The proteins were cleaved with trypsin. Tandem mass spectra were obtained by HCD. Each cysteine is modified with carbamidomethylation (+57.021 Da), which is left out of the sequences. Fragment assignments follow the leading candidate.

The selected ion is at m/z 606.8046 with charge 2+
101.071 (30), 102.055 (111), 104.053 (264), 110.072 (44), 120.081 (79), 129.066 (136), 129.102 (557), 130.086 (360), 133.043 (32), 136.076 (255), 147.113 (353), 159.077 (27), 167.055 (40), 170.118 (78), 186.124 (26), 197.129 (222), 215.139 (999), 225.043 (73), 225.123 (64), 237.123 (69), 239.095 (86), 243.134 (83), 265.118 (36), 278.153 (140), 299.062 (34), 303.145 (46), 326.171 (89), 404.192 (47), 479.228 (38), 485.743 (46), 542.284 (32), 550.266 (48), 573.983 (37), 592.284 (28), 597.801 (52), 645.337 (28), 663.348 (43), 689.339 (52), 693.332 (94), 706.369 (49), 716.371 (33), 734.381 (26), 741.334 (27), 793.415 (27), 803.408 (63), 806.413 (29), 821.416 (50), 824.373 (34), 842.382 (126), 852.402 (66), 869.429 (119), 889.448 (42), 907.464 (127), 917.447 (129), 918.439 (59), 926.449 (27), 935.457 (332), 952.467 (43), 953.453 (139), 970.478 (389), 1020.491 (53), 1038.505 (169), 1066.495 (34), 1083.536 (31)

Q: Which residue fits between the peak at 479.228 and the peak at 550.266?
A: The gap comes to 71.038. The residue that fits is alanine (A), residue mass 71.037.

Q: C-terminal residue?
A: Residue: lysine (K).

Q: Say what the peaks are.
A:
mz,ion
147.11,y1 +K
278.15,y2 +M
479.23,y4 +SN
550.27,y5 +A
706.37,y6 +R
869.43,y7 +Y
970.48,y8 +T
485.74,y8++
542.28,y9++ +I
243.13,b2 +EI
663.35,b5 +TYR
734.38,b6 +A
821.42,b7 +S
935.46,b8 +N
1066.50,b9 +M
129.10,y1-H2O
130.09,y1-NH3
689.34,y6-NH3
852.40,y7-NH3
952.47,y8-H2O
953.45,y8-NH3
225.12,b2-H2O
326.17,b3-H2O
645.34,b5-H2O
716.37,b6-H2O
803.41,b7-H2O
917.45,b8-H2O
918.44,b8-NH3
102.06,a1
215.14,a2
907.46,a8
1038.51,a9
597.80,prec-H2O++
159.08,internal AS
237.12,internal TY-CO
265.12,internal TY
104.05,Imm-M
136.08,Imm-Y

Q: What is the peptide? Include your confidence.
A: EITYRASNMK [0.99]

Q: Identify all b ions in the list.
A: b2, b5, b6, b7, b8 and b9.

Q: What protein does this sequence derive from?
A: FACT complex subunit SPT16 (Supt16h, Q920B9), residues 597 to 606 (not unique: other genes encoding it, 1).

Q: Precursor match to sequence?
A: Calc. m/z 606.8057, error -1.8 ppm.

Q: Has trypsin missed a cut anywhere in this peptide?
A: 1 found, after R5.